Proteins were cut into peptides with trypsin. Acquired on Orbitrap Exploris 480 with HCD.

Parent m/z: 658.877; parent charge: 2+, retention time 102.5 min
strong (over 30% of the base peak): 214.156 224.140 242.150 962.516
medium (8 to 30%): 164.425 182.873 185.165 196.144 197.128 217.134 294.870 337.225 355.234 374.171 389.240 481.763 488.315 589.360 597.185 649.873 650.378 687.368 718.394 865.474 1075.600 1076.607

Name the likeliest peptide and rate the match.
- QLLPFETVLEK, 0.99

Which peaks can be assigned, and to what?
y3 389.240; y4 488.315; y5 589.360; y6 718.394; y7 865.474; y8 962.516; y8^2+ 481.763; y9 1075.600; b2 242.150; b3 355.234; b2-H2O 224.140; b3-H2O 337.225; a2 214.156; parent-H2O^2+ 649.873; internal PFE 374.171; internal PFETVL 687.368; parent-H2O^2+ isotope 650.378; y9 isotope 1076.607